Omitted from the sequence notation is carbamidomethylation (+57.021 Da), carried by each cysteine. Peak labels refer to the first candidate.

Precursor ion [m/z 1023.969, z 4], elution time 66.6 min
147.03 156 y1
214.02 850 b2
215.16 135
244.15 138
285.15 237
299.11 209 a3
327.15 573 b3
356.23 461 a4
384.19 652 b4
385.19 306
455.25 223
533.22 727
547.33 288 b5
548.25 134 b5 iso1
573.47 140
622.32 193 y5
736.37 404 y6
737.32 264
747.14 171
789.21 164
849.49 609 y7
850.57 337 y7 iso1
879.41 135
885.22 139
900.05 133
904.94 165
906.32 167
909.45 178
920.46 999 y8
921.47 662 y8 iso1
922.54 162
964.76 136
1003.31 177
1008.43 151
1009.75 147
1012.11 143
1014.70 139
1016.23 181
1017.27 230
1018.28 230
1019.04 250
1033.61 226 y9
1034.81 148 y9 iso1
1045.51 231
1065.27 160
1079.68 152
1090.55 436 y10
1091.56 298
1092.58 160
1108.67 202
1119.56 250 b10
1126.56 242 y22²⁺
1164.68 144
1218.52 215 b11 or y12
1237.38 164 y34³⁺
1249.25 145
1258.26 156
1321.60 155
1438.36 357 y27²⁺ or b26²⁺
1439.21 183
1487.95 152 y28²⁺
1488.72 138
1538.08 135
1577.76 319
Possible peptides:
1. (carb)-GILGYTEDQVVSCDFNSNSHSSTFDAGAGIALNDNFVK (0.40)

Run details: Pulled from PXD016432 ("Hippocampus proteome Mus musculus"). The sample comes from Mus musculus. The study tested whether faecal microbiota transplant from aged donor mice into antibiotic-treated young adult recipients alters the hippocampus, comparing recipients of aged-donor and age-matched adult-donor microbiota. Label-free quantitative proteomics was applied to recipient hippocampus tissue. The sample was digested using trypsin. How were the spectra acquired? On Orbitrap Fusion ETD, using HCD. Fragment tolerance: 0.5 m/z.